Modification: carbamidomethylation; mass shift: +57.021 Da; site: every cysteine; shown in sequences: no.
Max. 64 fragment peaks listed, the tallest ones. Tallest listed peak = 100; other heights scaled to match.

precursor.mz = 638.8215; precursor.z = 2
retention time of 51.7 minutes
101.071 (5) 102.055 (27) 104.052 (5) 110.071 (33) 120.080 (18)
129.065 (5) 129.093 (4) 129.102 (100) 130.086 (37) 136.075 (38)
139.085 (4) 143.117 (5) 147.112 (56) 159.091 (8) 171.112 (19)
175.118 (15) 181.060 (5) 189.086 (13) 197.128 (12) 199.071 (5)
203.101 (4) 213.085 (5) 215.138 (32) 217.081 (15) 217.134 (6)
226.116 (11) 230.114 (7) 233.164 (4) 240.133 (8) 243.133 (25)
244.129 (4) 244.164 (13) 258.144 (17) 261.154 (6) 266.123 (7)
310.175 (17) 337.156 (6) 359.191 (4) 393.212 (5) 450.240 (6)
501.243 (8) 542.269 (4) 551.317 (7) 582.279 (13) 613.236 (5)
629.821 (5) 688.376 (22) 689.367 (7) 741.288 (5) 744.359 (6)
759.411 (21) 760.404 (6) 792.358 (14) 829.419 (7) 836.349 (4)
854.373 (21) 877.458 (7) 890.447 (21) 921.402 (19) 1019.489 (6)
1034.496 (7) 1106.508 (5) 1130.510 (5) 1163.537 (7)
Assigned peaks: 147.112 = y1 +K | 310.175 = y2 +Y | 551.317 = y4 +QL | 688.376 = y5 +H | 759.411 = y6 +A | 890.447 = y7 +M | 1019.489 = y8 +E | 1106.508 = y9 +S | 1163.537 = y10 +G | 582.279 = y10 2+ | 171.112 = b2 +LG | 258.144 = b3 +S | 854.373 = b8 | 1130.510 = b10 +LY | 129.102 = y1-H2O | 130.086 = y1-NH3 | 501.243 = y8-H2O 2+ | 240.133 = b3-H2O | 143.117 = a2 | 629.821 = prec-H2O 2+ | 189.086 = int(SE-CO) | 199.071 = int(SE-H2O) | 217.081 = int(SE) | 266.123 = int(HQ) | 542.269 = int(HQLY) | 101.071 = immonium Q | 102.055 = immonium E | 104.052 = immonium M | 110.071 = immonium H | 136.075 = immonium Y
Sequence: LGSEMAHQLYK, 99%
Mods: none
Share of listed intensity explained: 65%
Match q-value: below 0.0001
Protein: ELMO1 (MEDL_18396, A0A8S3R6S7)
Position in protein: 307-317
Precursor neutral mass: 1275.628 Da
Order not shown by the fragments: none

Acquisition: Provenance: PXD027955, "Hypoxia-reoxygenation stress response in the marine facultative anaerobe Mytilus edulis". The analysed material came from Mytilus edulis. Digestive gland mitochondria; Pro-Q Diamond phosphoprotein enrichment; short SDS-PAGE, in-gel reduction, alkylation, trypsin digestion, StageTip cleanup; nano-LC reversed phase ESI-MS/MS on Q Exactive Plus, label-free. Sample details: material: digestive gland mitochondria; extract: phosphoprotein enrichment; treatment: normoxic control. Protein digestion was performed with trypsin.